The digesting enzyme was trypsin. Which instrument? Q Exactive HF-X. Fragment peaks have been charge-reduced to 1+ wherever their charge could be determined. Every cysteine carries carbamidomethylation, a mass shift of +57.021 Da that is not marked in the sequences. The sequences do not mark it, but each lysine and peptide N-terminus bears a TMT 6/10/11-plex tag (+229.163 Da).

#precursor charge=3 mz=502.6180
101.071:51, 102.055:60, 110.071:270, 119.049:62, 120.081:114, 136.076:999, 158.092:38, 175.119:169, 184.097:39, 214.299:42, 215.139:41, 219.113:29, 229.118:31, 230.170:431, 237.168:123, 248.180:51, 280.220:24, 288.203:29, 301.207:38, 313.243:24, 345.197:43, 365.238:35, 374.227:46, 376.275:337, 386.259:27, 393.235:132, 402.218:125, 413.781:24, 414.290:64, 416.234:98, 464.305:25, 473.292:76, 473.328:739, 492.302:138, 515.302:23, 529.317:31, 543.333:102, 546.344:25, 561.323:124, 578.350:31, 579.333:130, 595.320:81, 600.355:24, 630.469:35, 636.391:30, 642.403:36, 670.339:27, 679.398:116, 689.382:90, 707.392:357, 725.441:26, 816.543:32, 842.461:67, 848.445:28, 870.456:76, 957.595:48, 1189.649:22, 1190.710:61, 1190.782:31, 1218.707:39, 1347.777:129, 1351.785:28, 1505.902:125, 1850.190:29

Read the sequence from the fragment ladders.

The uncharged mass of the precursor at m/z 502.6180 (3+) is 1504.832 Da.

The y-ion series, read from the C-terminus, with a start of 19.018 (water plus a proton):
y1 376.275: +357.257 = K(+229.16)
y2 473.328: +97.053 = P
y3 636.391: +163.063 = Y
Gap from the last y ion to MH+: 869.45 = an open gap

b series read N-terminus first; origin at a proton (1.007):
b1 393.235: +392.228 = Y with the terminal +229.16
b2 492.302: +99.067 = V
b3 579.333: +87.031 = S
b4 707.392: +128.059 = Q
b5 870.456: +163.064 = Y
The gap from the last b ion to the whole peptide (MH+, less water) is 617.37, which corresponds to an open gap

matched_peptide = YVSQYYPK; calculated_mass = 1504.833 Da.

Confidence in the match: confident, 99%
Fragment assignments:
imm(Q)	101.071
imm(Y)	136.076
tag ion	230.170
y2++	237.168
a1+	365.238
y1+	376.275
b1+	393.235
a2+	464.305
y2+	473.328
b2+	492.302
b3-H2O+	561.323
b3+	579.333
y3+	636.391
a4+	679.398
b4-H2O+	689.382
b4+	707.392
a5+	842.461
b5+	870.456